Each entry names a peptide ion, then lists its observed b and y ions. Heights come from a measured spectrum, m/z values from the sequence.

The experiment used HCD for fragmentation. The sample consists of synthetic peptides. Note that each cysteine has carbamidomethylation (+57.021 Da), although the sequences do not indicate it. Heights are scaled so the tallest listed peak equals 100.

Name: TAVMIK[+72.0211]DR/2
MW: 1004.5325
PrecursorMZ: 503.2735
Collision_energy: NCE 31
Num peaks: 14
173.092 90 b2
175.119 75 y1
272.160 40 b3
290.146 13 y2
302.177 8 y4²⁺
367.697 2 y5²⁺
403.201 5 b4
417.231 5 y6²⁺
490.262 30 y3
603.346 69 y4
716.401 1 b6
734.387 100 y5
833.455 60 y6
904.492 4 y7

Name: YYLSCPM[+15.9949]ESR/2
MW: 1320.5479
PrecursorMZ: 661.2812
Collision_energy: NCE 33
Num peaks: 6
175.119 42 y1
262.151 21 y2
327.134 100 b2
391.194 6 y3
440.218 10 b3
635.282 65 y5

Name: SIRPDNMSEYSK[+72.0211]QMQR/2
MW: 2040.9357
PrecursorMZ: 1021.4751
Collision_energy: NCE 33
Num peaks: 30
175.119 32 y1
201.123 14 b2
303.178 7 y2
357.224 47 b3
434.218 8 y3
562.277 9 y4
569.304 100 b5
683.347 6 b6
740.840 2 b12²⁺
762.393 7 y5
814.388 3 b7
843.367 7 y13²⁺
849.425 14 y6
870.390 2 b14²⁺
901.420 3 b8
921.417 3 y14²⁺
1012.488 42 y7
1030.462 21 b9
1141.531 10 y8
1193.526 9 b10
1228.563 19 y9
1280.558 10 b11
1359.603 8 y10
1473.646 63 y11
1480.674 9 b12
1588.673 4 y12
1608.732 7 b13
1685.726 46 y13
1739.773 8 b14
1867.831 5 b15

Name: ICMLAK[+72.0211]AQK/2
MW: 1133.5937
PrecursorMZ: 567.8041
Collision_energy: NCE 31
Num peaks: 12
147.113 20 y1
275.171 15 y2
346.208 29 y3
430.722 4 b7²⁺
511.262 1 y8²⁺
518.247 1 b4
546.325 30 y4
589.284 5 b5
617.362 51 y5
730.446 73 y6
861.486 100 y7
988.495 1 b8

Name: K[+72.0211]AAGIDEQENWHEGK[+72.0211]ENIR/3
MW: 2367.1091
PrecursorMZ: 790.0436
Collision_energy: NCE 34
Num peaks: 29
175.119 43 y1
272.160 61 b2
288.203 9 y2
343.198 81 b3
400.219 23 b4
402.246 22 y3
513.303 5 b5
527.767 12 y8²⁺
531.289 21 y4
620.807 5 y9²⁺
677.829 8 y10²⁺
731.405 14 y5
742.350 9 y11²⁺
788.426 100 y6
806.379 3 y12²⁺
870.900 14 y13²⁺
917.469 92 y7
928.414 28 y14²⁺
984.956 8 y15²⁺
1013.467 30 y16²⁺
1014.474 19 b9
1040.964 19 b17²⁺
1048.985 49 y17²⁺
1054.528 96 y8
1084.504 14 y18²⁺
1240.607 40 y9
1354.650 32 y10
1483.692 19 y11
1611.751 5 y12

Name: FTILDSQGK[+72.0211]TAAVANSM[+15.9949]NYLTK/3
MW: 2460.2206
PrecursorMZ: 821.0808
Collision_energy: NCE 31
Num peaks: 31
147.113 85 y1
248.160 71 y2
249.123 100 b2
361.245 20 y3
362.207 43 b3
475.292 13 b4
524.308 27 y4
529.253 34 y9²⁺
531.777 4 b9²⁺
578.787 16 y10²⁺
582.301 22 b10²⁺
590.318 23 b5
617.819 9 b11²⁺
638.351 25 y5
649.824 11 y12²⁺
700.348 7 y13²⁺
785.386 77 y6
800.406 8 y14²⁺
872.418 44 y7
936.462 2 y17²⁺
986.461 67 y8
1057.498 56 y9
1107.541 20 b20²⁺
1156.567 21 y10
1157.583 22 y21²⁺
1163.594 17 b10
1227.604 17 y11
1234.631 5 b11
1298.641 9 y12
1305.668 12 b12
1599.805 6 y14

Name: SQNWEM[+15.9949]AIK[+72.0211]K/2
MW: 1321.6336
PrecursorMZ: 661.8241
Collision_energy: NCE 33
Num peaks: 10
147.113 61 y1
216.098 100 b2
330.141 26 b3
347.229 77 y2
460.313 17 y3
531.350 19 y4
678.385 25 y5
807.428 47 y6
993.507 33 y7
1107.550 44 y8

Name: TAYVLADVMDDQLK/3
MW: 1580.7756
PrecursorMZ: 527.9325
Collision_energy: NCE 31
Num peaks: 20
147.113 20 y1
173.092 34 b2
260.197 20 y2
309.658 1 y5²⁺
336.155 49 b3
388.255 8 y3
424.713 6 y7²⁺
435.224 50 b4
503.282 29 y4
548.308 18 b5
618.309 91 y5
619.345 8 b6
705.353 4 y12²⁺
734.372 19 b7
749.350 100 y6
833.440 3 b8
848.418 13 y7
963.445 17 y8
1034.482 4 y9
1147.566 10 y10

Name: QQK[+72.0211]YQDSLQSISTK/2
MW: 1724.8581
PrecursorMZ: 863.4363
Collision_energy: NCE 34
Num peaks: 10
147.113 29 y1
248.160 14 y2
257.124 13 b2
335.193 24 y3
535.309 23 y5
663.367 10 y6
863.483 100 y8
978.510 18 y9
1106.569 15 y10
1269.632 12 y11

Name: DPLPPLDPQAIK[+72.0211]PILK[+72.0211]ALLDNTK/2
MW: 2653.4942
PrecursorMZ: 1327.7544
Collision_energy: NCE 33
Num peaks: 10
213.087 12 b2
326.171 18 b3
362.203 11 y3
423.224 100 b4
477.230 9 y4
590.314 6 y5
774.436 12 y7
1165.172 21 y20²⁺
1297.773 25 y11
1907.121 9 y16

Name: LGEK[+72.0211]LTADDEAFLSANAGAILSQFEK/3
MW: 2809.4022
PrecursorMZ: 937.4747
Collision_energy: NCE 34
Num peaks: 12
147.113 37 y1
423.224 43 y3
500.271 59 b4
638.314 79 y5
751.398 36 y6
909.941 31 b17²⁺
992.541 100 y9
1015.494 36 b9
1063.578 80 y10
1215.574 65 b11
1335.690 44 y13
1362.642 40 b12

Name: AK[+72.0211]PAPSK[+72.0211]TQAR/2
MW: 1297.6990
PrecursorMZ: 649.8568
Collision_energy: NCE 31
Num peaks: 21
175.119 3 y1
246.156 1 y2
272.160 45 b2
338.193 1 y5²⁺
369.213 3 b3
374.215 1 y3
381.709 1 y6²⁺
430.235 46 y7²⁺
440.250 3 b4
465.754 6 y8²⁺
475.262 2 y4
514.280 31 y9²⁺
537.303 1 b5
614.338 2 y10²⁺
675.378 2 y5
762.410 3 y6
824.451 1 b7
859.463 39 y7
925.499 1 b8
930.500 6 y8
1027.553 100 y9

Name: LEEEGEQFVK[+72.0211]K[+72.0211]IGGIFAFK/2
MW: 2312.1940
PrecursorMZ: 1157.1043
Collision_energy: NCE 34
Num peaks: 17
147.113 35 y1
243.134 53 b2
294.181 50 y2
365.218 33 y3
372.177 18 b3
512.287 41 y4
558.241 10 b5
625.371 7 y5
682.392 17 y6
687.283 14 b6
739.414 100 y7
852.498 47 y8
962.410 10 b8
1052.614 47 y9
1252.730 51 y10
1351.798 34 y11
1498.867 18 y12

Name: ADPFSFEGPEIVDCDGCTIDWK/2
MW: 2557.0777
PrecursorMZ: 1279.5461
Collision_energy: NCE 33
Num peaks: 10
147.113 39 y1
284.124 45 b3
333.192 100 y2
448.219 37 y3
794.336 30 b7
822.381 21 y6
879.403 79 y7
1269.487 80 y10
1368.556 32 y11
1764.757 33 y15